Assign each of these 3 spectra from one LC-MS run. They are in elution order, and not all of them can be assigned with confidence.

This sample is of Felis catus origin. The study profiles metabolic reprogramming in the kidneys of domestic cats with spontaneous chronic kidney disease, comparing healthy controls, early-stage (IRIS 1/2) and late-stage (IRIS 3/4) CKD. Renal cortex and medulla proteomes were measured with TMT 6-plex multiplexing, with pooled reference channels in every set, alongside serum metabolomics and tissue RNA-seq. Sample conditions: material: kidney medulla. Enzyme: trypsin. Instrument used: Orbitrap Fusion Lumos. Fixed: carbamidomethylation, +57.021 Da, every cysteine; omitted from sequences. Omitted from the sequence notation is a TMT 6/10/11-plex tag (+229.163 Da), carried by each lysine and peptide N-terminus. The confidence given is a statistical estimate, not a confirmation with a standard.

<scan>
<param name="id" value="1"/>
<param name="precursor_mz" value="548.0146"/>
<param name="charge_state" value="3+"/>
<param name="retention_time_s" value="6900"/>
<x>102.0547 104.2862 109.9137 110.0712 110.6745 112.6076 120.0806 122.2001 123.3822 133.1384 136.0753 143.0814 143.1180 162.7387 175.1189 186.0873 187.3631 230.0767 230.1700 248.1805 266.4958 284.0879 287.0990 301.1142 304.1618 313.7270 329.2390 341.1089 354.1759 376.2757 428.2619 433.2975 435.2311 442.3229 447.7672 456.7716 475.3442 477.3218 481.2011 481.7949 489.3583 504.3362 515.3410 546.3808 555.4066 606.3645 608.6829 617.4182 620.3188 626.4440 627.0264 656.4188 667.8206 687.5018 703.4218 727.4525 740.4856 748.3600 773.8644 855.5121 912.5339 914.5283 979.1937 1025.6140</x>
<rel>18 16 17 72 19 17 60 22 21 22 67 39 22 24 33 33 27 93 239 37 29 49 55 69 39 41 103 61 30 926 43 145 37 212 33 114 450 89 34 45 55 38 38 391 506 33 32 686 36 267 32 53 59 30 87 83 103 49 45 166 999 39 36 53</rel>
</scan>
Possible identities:
1) VLIANN(+0.98)GIAAVK - almost certain, 99%
Modifications: deamidation on N6 | Calculated mass: 1641.0231 Da | Bonds covered: 11 of 11 | Stretches of unproven order: none
Fragment annotation: int(AA) (143.08); int(AN) (186.09); int(NN(+0.98)) (230.08); intact tag (230.17); int(NN(+0.98)G) (287.10); int(ANN(+0.98)) (301.11); b1 (329.24); y1 (376.28); b2 (442.32); y2 (475.34); y3 (546.38); b3 (555.41); y4 (617.42); b4 (626.44); b5 (740.49); b6 (855.51); b7 (912.53); b8 (1025.61)

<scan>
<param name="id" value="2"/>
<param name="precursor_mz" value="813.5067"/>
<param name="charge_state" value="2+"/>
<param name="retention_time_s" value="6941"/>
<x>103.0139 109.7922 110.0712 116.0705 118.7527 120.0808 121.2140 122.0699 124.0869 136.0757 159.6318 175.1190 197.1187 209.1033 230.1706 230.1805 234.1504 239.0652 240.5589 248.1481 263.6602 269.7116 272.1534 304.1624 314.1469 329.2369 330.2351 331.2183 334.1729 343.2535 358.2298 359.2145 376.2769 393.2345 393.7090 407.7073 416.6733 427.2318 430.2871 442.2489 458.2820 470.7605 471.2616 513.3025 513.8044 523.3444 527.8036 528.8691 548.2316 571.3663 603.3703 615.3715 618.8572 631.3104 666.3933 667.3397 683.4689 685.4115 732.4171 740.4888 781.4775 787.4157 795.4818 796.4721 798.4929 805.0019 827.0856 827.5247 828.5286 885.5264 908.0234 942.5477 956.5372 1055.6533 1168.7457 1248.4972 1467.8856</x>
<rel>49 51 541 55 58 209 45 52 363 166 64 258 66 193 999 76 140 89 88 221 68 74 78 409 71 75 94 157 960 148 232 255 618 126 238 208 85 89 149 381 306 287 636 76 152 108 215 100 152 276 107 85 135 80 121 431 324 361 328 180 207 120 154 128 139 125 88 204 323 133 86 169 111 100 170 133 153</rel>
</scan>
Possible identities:
1) EVLNISGPPLK with an M+1 precursor - almost certain, 99%
Modifications: only the fixed ones | Calculated mass: 1623.9965 Da | Bonds covered: 8 of 10 | Source protein: Cytosol aminopeptidase (LAP3, A0ABI7ZES9) | Stretches of unproven order: P8-L10
Fragment annotation: intact tag (230.17); a1 (331.22); b1 (359.21); y1 (376.28); a2 (430.29); b2 (458.28); b3 (571.37); y4 (683.47); b4 (685.41); y5 (740.49); b5 (798.49); y6 (827.52); y6 iso1 (828.53); b6 (885.53); b7 (942.55)

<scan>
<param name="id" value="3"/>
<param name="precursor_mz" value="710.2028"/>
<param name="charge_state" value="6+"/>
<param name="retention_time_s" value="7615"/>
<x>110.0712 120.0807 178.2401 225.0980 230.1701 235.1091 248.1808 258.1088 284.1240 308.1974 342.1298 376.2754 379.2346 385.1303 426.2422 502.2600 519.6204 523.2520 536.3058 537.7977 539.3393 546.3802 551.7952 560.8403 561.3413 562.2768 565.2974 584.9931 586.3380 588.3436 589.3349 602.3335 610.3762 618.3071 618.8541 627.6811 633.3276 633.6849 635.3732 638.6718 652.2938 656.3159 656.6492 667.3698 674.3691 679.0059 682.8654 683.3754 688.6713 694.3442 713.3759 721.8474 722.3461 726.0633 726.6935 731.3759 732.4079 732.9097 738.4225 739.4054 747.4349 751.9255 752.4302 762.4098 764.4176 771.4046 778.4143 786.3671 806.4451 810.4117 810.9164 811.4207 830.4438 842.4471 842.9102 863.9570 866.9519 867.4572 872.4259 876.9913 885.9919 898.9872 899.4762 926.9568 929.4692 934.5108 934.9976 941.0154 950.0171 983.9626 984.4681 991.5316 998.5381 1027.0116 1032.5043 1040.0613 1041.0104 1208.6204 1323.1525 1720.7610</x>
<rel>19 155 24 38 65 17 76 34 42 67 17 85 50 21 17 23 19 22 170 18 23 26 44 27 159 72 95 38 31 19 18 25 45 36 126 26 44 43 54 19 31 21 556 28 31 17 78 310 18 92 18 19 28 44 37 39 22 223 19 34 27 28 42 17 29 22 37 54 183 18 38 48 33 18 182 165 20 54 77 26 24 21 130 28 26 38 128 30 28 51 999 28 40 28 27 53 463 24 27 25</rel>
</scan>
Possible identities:
1) SHCISEVERDELPADLPPLAADFVEDKEVCK - more likely than not, 75%
Fragment annotation: immonium H (110.07); immonium F (120.08); intact tag (230.17); int(AAD) (258.11); int(PAD) (284.12); int(LPP) (308.20); y1 (376.28); int(PPLA) (379.23); y2 (536.31); y5^2 (561.34); b12^3 (562.28); int(PPLAAD) (565.30); int(EDK) (602.33); b14^3 (618.31); y6^2 (618.85); y3 (635.37); b15^3 (656.65); y7-H2O^2 (674.37); y7^2 (683.38); b16^3 (694.34); b10^2 (721.85); b10^2 iso1 (722.35); y15^3 (726.06); b17^3 (726.69); int(EDKE) (731.38); y8^2 (732.91); y4 (764.42); b11^2 (786.37); y9^2 (806.45); b12^2 (842.91); y10^2 (863.96); y11^2 (899.48); b14^2 (926.96); y12^2 (935.00); b15^2 (984.47); y13^2 (991.53); b16-NH3^2 (1032.50); y14^2 (1040.06); b16^2 (1041.01); b22^2 (1323.15)